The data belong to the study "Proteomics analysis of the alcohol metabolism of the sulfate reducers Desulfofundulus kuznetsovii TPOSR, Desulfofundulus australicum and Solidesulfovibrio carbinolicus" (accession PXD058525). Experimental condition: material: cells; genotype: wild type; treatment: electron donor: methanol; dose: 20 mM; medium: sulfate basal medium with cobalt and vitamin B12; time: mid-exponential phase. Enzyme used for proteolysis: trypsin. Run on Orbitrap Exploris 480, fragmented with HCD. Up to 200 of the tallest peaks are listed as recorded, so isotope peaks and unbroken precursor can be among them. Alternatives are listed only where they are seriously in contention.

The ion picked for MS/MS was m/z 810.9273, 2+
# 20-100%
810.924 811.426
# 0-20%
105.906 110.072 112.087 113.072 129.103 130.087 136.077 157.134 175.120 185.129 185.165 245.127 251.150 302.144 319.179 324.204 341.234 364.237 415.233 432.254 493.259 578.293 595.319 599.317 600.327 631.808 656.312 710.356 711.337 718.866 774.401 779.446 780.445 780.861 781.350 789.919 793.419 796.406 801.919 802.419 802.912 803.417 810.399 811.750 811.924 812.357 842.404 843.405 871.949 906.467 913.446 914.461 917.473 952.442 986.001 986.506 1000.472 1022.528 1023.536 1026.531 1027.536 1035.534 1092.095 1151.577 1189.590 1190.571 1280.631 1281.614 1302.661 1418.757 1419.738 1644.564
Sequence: IAREEGADAIYLGSR - very high
Mods: none | Elemental formula: C69H113N21O24 | Source protein: Universal stress protein (C3Y92_17145, A0A4P6HQ86) | Neutral mass: 1619.840 Da | Stretches of unproven order: I1-A2, G6-D8, G13-S14
Assigned peaks: y(1) (175.120); y(3) (319.179); y(4) (432.254); y(5) (595.319); y(7) (779.446); y(10) (1022.528); y(11) (1151.577); y(12) (1280.631); y(13)++ (718.866); b(2) (185.129); b(3) (341.234); b(5) (599.317); b(8) (842.404); b(9) (913.446); b(10) (1026.531); b(11) (1189.590); b(12) (1302.661); y(2)-NH3 (245.127); y(3)-NH3 (302.144); y(4)-NH3 (415.233); y(5)-NH3 (578.293); y(12)-H2O++ (631.808); b(3)-NH3 (324.204); b(7)-NH3 (710.356); a(2) (157.134); p-H2O++ (801.919); p-NH3++ (802.419); p++ (810.924); imm R-NH3 (112.087); imm Y (136.077); y(7) isotope (780.445); p++ isotope (811.426); p++ 2nd isotope (811.924); b(8) isotope (843.405); y(10) isotope (1023.536); b(10) isotope (1027.536)